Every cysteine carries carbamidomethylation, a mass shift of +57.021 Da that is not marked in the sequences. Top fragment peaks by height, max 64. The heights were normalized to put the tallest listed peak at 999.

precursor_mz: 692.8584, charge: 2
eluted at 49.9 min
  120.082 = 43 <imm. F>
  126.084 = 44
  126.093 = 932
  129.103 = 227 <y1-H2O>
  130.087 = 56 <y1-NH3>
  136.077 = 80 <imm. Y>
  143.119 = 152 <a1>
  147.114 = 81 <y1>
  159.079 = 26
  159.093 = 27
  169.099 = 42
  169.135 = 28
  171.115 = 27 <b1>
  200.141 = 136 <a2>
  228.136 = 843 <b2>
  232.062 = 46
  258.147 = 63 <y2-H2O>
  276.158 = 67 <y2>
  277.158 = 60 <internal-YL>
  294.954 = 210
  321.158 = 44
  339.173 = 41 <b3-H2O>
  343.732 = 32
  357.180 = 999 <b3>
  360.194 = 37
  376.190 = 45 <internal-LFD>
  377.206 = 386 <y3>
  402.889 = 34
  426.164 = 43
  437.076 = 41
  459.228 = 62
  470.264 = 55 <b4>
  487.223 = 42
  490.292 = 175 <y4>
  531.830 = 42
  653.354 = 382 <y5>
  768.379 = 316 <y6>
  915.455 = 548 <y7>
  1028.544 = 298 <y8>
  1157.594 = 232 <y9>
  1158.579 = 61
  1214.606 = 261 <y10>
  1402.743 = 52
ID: (ac)-KGELFDYLTEK
ID confidence: 0.90
Not ruled out: K(ac)GELFDYLTEK, 0.05
The doubt is over which residue is modified.
Modified residues: acetylation on the N-terminus; Backbone bonds with an ion: 10 of 10; Source protein: Phosphorylase b kinase gamma catalytic chain, liver/testis isoform (PHKG2, P15735); Residues: 112-122; Protein's organism: Homo sapiens

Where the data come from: The biological material was derived from Homo sapiens. Protease: trypsin. The fragments were produced by HCD.